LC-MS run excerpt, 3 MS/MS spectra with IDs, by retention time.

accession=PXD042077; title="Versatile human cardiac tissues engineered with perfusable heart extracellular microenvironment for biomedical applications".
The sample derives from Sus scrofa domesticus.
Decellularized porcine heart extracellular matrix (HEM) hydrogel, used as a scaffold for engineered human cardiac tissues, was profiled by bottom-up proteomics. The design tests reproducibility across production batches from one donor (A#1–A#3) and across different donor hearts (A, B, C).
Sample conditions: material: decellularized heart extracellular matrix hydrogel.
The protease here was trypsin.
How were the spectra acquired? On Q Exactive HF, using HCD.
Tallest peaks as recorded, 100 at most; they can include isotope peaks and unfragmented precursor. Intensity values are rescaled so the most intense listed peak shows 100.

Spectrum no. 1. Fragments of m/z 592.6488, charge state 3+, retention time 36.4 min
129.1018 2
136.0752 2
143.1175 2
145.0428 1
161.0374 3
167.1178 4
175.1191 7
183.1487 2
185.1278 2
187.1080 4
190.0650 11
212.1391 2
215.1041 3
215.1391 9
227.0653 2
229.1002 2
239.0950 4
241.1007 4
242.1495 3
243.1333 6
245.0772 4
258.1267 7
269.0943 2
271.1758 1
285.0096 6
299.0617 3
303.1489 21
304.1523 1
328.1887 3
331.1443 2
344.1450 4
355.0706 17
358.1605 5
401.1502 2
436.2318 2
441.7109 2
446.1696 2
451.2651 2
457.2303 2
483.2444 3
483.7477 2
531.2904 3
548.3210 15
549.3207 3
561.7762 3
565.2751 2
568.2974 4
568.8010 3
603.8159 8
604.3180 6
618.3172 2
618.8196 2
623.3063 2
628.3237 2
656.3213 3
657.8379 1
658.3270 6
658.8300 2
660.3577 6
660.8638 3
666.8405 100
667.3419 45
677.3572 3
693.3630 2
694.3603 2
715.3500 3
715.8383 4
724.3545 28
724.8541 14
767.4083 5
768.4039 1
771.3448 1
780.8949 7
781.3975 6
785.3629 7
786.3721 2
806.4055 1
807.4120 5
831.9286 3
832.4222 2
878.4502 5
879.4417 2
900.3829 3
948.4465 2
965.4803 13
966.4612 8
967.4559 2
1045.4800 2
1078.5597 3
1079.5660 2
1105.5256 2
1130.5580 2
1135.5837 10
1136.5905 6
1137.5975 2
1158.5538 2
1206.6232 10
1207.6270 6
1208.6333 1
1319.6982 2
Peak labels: 175.1191 [y1], 436.2318 [y3], 565.2751 [y4], 693.3630 [y5], 807.4120 [y6], 878.4502 [y7], 965.4803 [y8], 483.2444 [y8²⁺], 1078.5597 [y9], 1135.5837 [y10], 568.2974 [y10²⁺], 1206.6232 [y11], 603.8159 [y11²⁺], 1319.6982 [y12], 660.3577 [y12²⁺], 767.4083 [y14²⁺], 831.9286 [y15²⁺], 243.1333 [b2], 358.1605 [b3], 457.2303 [b4], 948.4465 [y8-NH3], 215.1391 [a2], 242.1495 [internal-IAG], 328.1887 [internal-DVI], 344.1450 [internal-EDV], 483.7477 [y8²⁺ isotope], 568.8010 [y10²⁺ isotope], 604.3180 [y11²⁺ isotope], 660.8638 [y12²⁺ isotope], 1079.5660 [y9 isotope], 1136.5905 [y10 isotope], 1137.5975 [y10 2nd isotope], 1207.6270 [y11 isotope], 1208.6333 [y11 2nd isotope]
Sequence: IEDVIAGLSANKENFR
ID confidence: 99%
Mods: none; Explained intensity: 27%; Measured neutral mass: 1774.925 Da

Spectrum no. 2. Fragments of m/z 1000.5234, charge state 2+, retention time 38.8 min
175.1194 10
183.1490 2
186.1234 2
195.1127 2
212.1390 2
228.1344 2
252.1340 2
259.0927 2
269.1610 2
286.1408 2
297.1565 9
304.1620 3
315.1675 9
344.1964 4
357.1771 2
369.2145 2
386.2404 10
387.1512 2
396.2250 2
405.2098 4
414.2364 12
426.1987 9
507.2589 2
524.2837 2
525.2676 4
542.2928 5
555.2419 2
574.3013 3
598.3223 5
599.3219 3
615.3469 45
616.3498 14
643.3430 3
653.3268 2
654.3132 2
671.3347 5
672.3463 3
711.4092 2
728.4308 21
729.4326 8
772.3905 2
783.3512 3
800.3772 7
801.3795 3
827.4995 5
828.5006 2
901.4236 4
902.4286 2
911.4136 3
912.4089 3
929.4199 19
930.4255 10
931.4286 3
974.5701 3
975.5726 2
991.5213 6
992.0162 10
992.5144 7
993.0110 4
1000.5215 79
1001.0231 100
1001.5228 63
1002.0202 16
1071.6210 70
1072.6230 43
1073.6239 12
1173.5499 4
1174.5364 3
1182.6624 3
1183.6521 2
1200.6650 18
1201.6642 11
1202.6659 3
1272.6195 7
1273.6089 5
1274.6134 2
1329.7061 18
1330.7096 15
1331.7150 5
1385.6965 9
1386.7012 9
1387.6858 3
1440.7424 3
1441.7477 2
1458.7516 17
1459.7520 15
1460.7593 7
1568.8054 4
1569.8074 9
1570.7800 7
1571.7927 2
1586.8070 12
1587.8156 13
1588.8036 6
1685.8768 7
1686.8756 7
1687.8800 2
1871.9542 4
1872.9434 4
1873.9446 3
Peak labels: 175.1194 [y1], 304.1620 [y2], 405.2098 [y3], 615.3469 [y5], 728.4308 [y6], 827.4995 [y7], 974.5701 [y8], 1071.6210 [y9], 1200.6650 [y10], 1329.7061 [y11], 1458.7516 [y12], 1586.8070 [y13], 1685.8768 [y14], 1871.9542 [y16], 186.1234 [b2], 315.1675 [b3], 414.2364 [b4], 542.2928 [b5], 671.3347 [b6], 800.3772 [b7], 929.4199 [b8], 1173.5499 [b10], 1272.6195 [b11], 1385.6965 [b12], 598.3223 [y5-NH3], 711.4092 [y6-NH3], 1182.6624 [y10-H2O], 1440.7424 [y12-H2O], 1568.8054 [y13-H2O], 297.1565 [b3-H2O], 396.2250 [b4-H2O], 524.2837 [b5-H2O], 525.2676 [b5-NH3], 653.3268 [b6-H2O], 654.3132 [b6-NH3], 783.3512 [b7-NH3], 911.4136 [b8-H2O], 386.2404 [a4], 643.3430 [a6], 901.4236 [a8], 991.5213 [precursor-H2O²⁺], 992.0162 [precursor-NH3²⁺], 1000.5215 [precursor²⁺], 228.1344 [internal-VQ], 259.0927 [internal-EE], 286.1408 [internal-GEV], 344.1964 [internal-PFV], 357.1771 [internal-EVQ], 387.1512 [internal-QEE], 599.3219 [y5-NH3 isotope], 616.3498 [y5 isotope], 729.4326 [y6 isotope], 801.3795 [b7 isotope], 828.5006 [y7 isotope], 902.4286 [a8 isotope], 912.4089 [b8-H2O isotope], 930.4255 [b8 isotope], 931.4286 [b8 2nd isotope], 975.5726 [y8 isotope], 992.5144 [precursor-NH3²⁺ isotope], 993.0110 [precursor-NH3²⁺ 2nd isotope], 1001.0231 [precursor²⁺ isotope], 1001.5228 [precursor²⁺ 2nd isotope], 1002.0202 [precursor²⁺ 3rd isotope], 1072.6230 [y9 isotope], 1073.6239 [y9 2nd isotope], 1201.6642 [y10 isotope], 1202.6659 [y10 2nd isotope], 1330.7096 [y11 isotope], 1331.7150 [y11 2nd isotope], 1386.7012 [b12 isotope], 1441.7477 [y12-H2O isotope], 1459.7520 [y12 isotope], 1460.7593 [y12 2nd isotope], 1587.8156 [y13 isotope], 1686.8756 [y14 isotope], 1687.8800 [y14 2nd isotope], 1872.9434 [y16 isotope], 1873.9446 [y16 2nd isotope]
Sequence: KGEVQEEEPFVLPLTER
ID confidence: 99%
Mods: none; Explained intensity: 93%; Measured neutral mass: 1999.032 Da

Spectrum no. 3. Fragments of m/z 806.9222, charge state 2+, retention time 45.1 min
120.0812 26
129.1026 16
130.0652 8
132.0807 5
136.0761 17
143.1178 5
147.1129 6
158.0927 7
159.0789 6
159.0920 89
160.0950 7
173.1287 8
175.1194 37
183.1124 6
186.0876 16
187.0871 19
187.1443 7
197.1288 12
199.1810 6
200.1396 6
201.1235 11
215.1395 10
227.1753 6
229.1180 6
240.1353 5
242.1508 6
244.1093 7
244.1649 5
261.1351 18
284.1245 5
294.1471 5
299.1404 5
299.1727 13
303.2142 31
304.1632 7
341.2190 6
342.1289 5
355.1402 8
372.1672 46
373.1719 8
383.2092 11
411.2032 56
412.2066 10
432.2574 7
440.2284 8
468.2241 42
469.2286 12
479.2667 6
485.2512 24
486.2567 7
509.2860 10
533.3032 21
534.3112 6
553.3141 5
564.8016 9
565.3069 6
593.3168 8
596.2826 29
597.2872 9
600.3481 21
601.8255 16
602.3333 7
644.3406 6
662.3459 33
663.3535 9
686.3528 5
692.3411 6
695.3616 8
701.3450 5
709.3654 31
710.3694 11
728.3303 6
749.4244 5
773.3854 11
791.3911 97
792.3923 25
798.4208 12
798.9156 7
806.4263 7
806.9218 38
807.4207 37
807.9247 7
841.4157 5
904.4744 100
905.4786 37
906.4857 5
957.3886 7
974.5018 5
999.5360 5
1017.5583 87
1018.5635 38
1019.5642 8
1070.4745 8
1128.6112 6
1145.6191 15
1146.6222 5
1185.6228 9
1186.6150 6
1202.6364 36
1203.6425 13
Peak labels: 175.1194 [y1], 303.2142 [y2], 432.2574 [y3], 533.3032 [y4], 662.3459 [y5], 791.3911 [y6], 904.4744 [y7], 1017.5583 [y8], 509.2860 [y8²⁺], 1145.6191 [y9], 1202.6364 [y10], 601.8255 [y10²⁺], 411.2032 [b3], 468.2241 [b4], 596.2826 [b5], 709.3654 [b6], 158.0927 [y1-NH3], 644.3406 [y5-H2O], 773.3854 [y6-H2O], 564.8016 [y9-NH3²⁺], 1185.6228 [y10-NH3], 686.3528 [y11-NH3²⁺], 692.3411 [b6-NH3], 197.1288 [a2], 383.2092 [a3], 440.2284 [a4], 806.9218 [precursor²⁺], 186.0876 [internal-GQ], 199.1810 [internal-LI-CO], 227.1753 [internal-LI], 242.1508 [internal-QL], 244.1093 [internal-WG], 299.1727 [internal-GQL], 372.1672 [internal-WGQ], 485.2512 [internal-LWGQ], 159.0920 [imm(W)], 160.0950 [imm(W) isotope], 373.1719 [internal-WGQ isotope], 412.2066 [b3 isotope], 469.2286 [b4 isotope], 486.2567 [internal-LWGQ isotope], 534.3112 [y4 isotope], 565.3069 [y9-NH3²⁺ isotope], 597.2872 [b5 isotope], 663.3535 [y5 isotope], 710.3694 [b6 isotope], 792.3923 [y6 isotope], 807.4207 [precursor²⁺ isotope], 807.9247 [precursor²⁺ 2nd isotope], 905.4786 [y7 isotope], 906.4857 [y7 2nd isotope], 1018.5635 [y8 isotope], 1019.5642 [y8 2nd isotope], 1146.6222 [y9 isotope], 1203.6425 [y10 isotope]
Sequence: [-17.0265]-QLWGQLIEETEKR
ID confidence: 99%
Mods: cyclisation to pyroglutamate on the N-terminus; Explained intensity: 77%; Measured neutral mass: 1611.830 Da